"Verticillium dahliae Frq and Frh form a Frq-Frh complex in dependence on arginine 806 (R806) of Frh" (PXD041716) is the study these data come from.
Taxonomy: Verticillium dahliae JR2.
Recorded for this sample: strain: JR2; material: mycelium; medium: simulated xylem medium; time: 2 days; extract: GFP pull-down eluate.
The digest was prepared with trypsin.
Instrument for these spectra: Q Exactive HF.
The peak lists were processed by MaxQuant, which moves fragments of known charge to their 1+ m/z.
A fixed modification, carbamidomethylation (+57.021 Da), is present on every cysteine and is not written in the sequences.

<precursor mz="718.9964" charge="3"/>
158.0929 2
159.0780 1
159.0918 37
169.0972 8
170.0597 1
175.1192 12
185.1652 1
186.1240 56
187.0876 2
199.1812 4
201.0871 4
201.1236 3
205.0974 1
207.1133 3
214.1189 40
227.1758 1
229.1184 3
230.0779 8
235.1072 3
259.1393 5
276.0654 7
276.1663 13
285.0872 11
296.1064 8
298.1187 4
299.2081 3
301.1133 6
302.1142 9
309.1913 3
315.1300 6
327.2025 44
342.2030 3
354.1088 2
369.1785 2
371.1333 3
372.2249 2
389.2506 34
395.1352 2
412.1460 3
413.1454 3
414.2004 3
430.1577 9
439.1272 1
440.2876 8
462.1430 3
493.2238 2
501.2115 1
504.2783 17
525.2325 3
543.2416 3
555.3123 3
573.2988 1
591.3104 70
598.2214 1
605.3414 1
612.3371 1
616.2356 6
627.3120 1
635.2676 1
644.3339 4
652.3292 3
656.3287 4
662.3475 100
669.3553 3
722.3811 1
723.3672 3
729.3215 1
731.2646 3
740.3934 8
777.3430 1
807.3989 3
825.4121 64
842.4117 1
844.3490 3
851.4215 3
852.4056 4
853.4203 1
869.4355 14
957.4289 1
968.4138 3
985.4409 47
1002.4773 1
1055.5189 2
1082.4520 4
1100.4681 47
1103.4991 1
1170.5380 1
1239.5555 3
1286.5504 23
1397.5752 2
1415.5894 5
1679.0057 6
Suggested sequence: NVLLDGGAEWDCYASDITR (prob. 99%)
Mods: only the fixed ones
Monoisotopic mass: 2153.9688 Da
Mass error: -0.7 ppm
Matched intensity: 88%
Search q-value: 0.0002
Order not shown by the fragments: N1-V2
Annotated peaks: 158.0929 [y1-NH3+], 159.0780 [int AS], 159.0918 [imm W], 175.1192 [y1+], 186.1240 [a2+], 199.1812 [int LL-CO], 201.0871 [int AE], 201.1236 [int LD-CO], 207.1133 [int YA-CO], 214.1189 [b2+], 227.1758 [int LL], 229.1184 [int LD], 230.0779 [int DGG], 235.1072 [int YA], 259.1393 [y2-NH3+], 276.0654 [int DC], 276.1663 [y2+], 299.2081 [a3+], 301.1133 [int DGGA], 302.1142 [int WD], 309.1913 [b3-H2O+], 315.1300 [int GGAE], 327.2025 [b3+], 342.2030 [int LLD], 372.2249 [y3-NH3+], 389.2506 [y3+], 395.1352 [int CYA], 439.1272 [int DCY], 440.2876 [b4+], 462.1430 [int WDC], 493.2238 [y8++], 504.2783 [y4+], 555.3123 [b5+], 573.2988 [y5-H2O+], 591.3104 [y5+], 612.3371 [b6+], 635.2676 [y10-NH3++], 644.3339 [y6-H2O+], 652.3292 [b7-NH3+], 662.3475 [y6+], 669.3553 [b7+], 722.3811 [b8-H2O+], 723.3672 [b8-NH3+], 740.3934 [b8+], 807.3989 [y7-H2O+], 825.4121 [y7+], 851.4215 [b9-H2O+], 852.4056 [b9-NH3+], 869.4355 [b9+], 968.4138 [y8-NH3+], 985.4409 [y8+], 1055.5189 [b10+], 1082.4520 [y9-H2O+], 1100.4681 [y9+], 1170.5380 [b11+], 1286.5504 [y10+], 1397.5752 [y11-H2O+], 1415.5894 [y11+]